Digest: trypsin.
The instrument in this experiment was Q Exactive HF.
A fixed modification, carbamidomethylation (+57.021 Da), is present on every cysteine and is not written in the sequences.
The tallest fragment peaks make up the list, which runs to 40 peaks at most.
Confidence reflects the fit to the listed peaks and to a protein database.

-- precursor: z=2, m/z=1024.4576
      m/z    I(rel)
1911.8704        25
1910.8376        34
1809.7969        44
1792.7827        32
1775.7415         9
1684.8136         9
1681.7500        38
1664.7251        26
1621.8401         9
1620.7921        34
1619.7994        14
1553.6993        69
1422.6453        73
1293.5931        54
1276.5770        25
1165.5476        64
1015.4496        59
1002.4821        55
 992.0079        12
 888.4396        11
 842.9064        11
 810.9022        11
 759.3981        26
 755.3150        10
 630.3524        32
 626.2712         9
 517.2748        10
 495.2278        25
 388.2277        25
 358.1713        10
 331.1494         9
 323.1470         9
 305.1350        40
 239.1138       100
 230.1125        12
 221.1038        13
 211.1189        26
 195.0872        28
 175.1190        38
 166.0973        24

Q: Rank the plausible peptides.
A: HTQQMEQYNEELENVR [near certain, 99%]

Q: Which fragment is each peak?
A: 239.1138 is b_2 | 1422.6453 is y_11 | 1553.6993 is y_12 | 1165.5476 is y_9 | 1015.4496 is precursor-H2O^2 | 1002.4821 is y_8 | 1293.5931 is y_10 | 1809.7969 is y_14 | 1681.7500 is y_13 | 175.1190 is y_1 | 1910.8376 is y_15 | 1792.7827 is y_14-NH3 | 630.3524 is y_5 | 1664.7251 is y_13-NH3 | 759.3981 is y_6 | 211.1189 is a_2 | 495.2278 is b_4 | 1276.5770 is y_10-NH3 | 388.2277 is y_3 | 221.1038 is b_2-H2O | 230.1125 is internal-TQ | 888.4396 is y_7 | 517.2748 is y_4 | 358.1713 is internal-TQQ | 755.3150 is b_6 | 626.2712 is b_5

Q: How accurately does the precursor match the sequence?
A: Computed m/z 1024.4605, giving -2.9 ppm error.

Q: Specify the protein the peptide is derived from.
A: Myosin motor domain-containing protein (DPMN_026642, A0A9D4RDQ0), residues 1094 to 1109 (shared; other genes: 1).

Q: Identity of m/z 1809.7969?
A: m/z 1809.7969 is identified as y_14, representing the last 14 residues (QQMEQYNEELENVR), charge 1+.

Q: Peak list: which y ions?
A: y1, y3, y4, y5, y6, y7, y8, y9, y10, y11, y12, y13, y14 and y15.